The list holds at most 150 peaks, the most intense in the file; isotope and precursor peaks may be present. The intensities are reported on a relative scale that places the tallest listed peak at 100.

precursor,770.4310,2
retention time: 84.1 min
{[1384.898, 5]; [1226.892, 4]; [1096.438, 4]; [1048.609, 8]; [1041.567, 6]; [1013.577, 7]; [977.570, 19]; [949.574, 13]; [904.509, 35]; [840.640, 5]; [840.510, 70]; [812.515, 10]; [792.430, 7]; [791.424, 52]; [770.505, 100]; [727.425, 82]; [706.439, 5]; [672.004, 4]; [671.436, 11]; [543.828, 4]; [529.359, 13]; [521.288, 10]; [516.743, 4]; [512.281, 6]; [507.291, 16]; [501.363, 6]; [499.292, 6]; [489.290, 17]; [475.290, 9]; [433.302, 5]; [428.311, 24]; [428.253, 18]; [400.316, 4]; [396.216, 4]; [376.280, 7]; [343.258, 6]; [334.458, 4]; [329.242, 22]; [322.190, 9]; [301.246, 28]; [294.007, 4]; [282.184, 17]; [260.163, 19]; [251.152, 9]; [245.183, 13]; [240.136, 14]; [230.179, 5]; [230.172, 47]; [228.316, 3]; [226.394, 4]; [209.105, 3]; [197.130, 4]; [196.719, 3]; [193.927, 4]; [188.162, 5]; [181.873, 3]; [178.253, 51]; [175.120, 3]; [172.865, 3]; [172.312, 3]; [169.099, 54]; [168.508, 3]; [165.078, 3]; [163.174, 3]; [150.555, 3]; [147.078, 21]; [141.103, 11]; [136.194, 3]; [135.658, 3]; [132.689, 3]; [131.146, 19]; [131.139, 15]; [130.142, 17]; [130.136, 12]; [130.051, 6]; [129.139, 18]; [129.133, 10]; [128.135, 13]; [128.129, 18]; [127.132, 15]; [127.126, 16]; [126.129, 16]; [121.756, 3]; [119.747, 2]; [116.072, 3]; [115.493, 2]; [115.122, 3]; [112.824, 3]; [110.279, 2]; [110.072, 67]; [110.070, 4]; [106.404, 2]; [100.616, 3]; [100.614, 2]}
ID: [TMT6plex]-VVTM[Oxidation]DLHAPAIQ
Match confidence: 99%
PTMs: a TMT 6/10/11-plex tag on the N-terminus and oxidation on M4
Molecular formula: C65[13C]4H115N16[15N]O20S
Cleavages seen: 9 of 11
Organism: Desulfitobacterium hafniense
Neutral mass: 1538.847 Da
Cleavage: one end was not made by the enzyme
Identified fragments:
* 147.078 = y_1
* 260.163 = y_2
* 428.253 = y_4
* 499.292 = y_5
* 329.242 = b_1
* 428.311 = b_2
* 529.359 = b_3
* 791.424 = b_5
* 904.509 = b_6
* 1041.567 = b_7
* 521.288 = b_7++
* 727.425 = b_5-CH4SO
* 840.510 = b_6-CH4SO
* 977.570 = b_7-CH4SO
* 512.281 = b_7-H2O++
* 1048.609 = b_8-CH4SO
* 301.246 = a_1
* 400.316 = a_2
* 501.363 = a_3
* 1013.577 = a_7
* 240.136 = int. APA
* 282.184 = int. PAI
* 322.190 = int. LHA
* 110.072 = imm(H)
* 230.172 = whole tag
* 126.129 = reporter
* 127.126 = reporter
* 127.132 = reporter
* 128.129 = reporter
* 128.135 = reporter
* 129.133 = reporter
* 129.139 = reporter
* 130.136 = reporter
* 130.142 = reporter
* 131.139 = reporter
* 131.146 = reporter
* 792.430 = b_5 isotope

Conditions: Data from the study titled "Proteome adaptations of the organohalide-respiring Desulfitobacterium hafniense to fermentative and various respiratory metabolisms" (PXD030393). The sample originates from Desulfitobacterium hafniense DCB-2. Recorded for this sample: strain: DCB-2; material: cells; extract: OFF-Gel peptide fraction; fraction: 04. The proteins had been digested by trypsin. Acquisition details: instrument Orbitrap Fusion Lumos, fragmentation HCD.